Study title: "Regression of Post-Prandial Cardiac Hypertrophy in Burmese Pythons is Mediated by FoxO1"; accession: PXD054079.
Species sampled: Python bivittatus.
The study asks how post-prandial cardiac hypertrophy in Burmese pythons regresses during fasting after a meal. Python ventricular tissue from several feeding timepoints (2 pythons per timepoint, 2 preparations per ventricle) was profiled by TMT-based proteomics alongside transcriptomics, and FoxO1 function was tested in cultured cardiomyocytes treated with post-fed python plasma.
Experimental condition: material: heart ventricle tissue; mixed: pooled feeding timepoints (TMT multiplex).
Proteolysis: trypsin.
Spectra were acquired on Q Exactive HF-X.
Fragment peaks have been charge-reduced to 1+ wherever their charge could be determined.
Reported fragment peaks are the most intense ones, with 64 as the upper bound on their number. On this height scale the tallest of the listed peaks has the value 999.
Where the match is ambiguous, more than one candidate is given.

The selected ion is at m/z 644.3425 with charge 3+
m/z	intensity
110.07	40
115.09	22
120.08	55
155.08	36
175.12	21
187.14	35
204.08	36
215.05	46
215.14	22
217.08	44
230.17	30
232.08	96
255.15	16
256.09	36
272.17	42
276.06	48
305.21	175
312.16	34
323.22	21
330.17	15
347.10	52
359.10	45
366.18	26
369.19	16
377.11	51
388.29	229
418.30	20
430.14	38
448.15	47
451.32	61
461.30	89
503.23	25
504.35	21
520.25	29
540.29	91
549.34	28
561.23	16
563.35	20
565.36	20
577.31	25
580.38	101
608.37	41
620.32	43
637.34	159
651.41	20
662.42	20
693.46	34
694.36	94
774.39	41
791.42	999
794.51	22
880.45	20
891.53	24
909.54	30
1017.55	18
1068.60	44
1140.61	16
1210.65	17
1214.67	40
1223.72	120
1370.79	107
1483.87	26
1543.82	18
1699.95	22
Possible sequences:
- AC(+57.02)DTLFK(+304.21)PGPPGNPR, probability 99%
Calculated mass: 1930.0056 Da
Precursor mass error: +0.1 ppm
Intensity explained: 74%
Cleavages seen: 11 of 14
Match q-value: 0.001
From protein: Titin (TTN, A0A9F5I8Y1)
Neutral mass: 1930.006 Da
Order not shown by the fragments: A1-C2, P11-N13
Matched peaks:
110.07	40	?
115.09	22	?
120.08	55	imm. F
155.08	36	internal-PG
175.12	21	y1
187.14	35	internal-TL-CO
204.08	36	a2
215.05	46	?
215.14	22	internal-TL
217.08	44	internal-DT
230.17	30	?
232.08	96	b2
255.15	16	y2-NH3
256.09	36	?
272.17	42	y2
276.06	48	internal-C(+57.02)D
305.21	175	intact tag
312.16	34	internal-DTL-H2O
323.22	21	?
330.17	15	internal-DTL
347.10	52	b3
359.10	45	internal-C(+57.02)DT-H2O
366.18	26	internal-PPGN
369.19	16	y3-NH3
377.11	51	internal-C(+57.02)DT
388.29	229	?
418.30	20	?
430.14	38	b4-H2O
448.15	47	b4
451.32	61	?
461.30	89	?
503.23	25	?
504.35	21	?
520.25	29	internal-PGPPGN
540.29	91	y5
549.34	28	?
561.23	16	b5
563.35	20	?
565.36	20	?
577.31	25	?
580.38	101	internal-FK(+304.21)
608.37	41	?
620.32	43	y6-NH3
637.34	159	y6
651.41	20	?
662.42	20	?
693.46	34	internal-LFK(+304.21)
694.36	94	y7
774.39	41	y8-NH3
791.42	999	y8
794.51	22	internal-TLFK(+304.21)
880.45	20	?
891.53	24	?
909.54	30	?
1017.55	18	?
1068.60	44	?
1140.61	16	b7
1210.65	17	?
1214.67	40	?
1223.72	120	y9
1370.79	107	y10
1483.87	26	y11
1543.82	18	?
1699.95	22	y13